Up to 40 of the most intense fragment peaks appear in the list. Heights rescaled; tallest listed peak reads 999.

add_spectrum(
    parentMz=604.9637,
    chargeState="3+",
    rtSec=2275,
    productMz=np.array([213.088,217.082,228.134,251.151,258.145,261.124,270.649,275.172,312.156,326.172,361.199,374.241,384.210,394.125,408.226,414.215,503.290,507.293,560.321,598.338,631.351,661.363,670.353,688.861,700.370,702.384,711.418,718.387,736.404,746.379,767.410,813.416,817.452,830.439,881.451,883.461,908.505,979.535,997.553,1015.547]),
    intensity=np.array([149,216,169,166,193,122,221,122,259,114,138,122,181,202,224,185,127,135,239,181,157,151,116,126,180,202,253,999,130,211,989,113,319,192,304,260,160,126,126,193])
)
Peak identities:
y2	275.172
y3	374.241
y4	503.290
y5	631.351
y6	702.384
y7	830.439
y8	1015.547
y11++	688.861
y12++	746.379
y2-NH3	258.145
y7-NH3	813.416
y8-H2O	997.553
int. YDD	394.125
int. FVK(cam)Q	560.321
Proposed peptides:
#1 SAYDDFVK(cam)QAQEVQK (85%)
Modifications: carbamidomethylation on K8 | Elemental formula: C79H121N21O28 | Calculated mass: 1811.8690 Da | Mass error: +0.2 ppm | Explained intensity: 27% | Observed mass: 1811.869 Da | Order not fixed by the main ion series: S1-Y3, D5-V7, Q14-K15

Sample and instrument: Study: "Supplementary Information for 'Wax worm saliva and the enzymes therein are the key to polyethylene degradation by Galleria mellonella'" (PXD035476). Source organism: Galleria mellonella. Conditions of this sample: material: saliva; time: larva; medium: beeswax. Digestion was done with trypsin. The mass spectrometer used for acquisition was Q Exactive HF.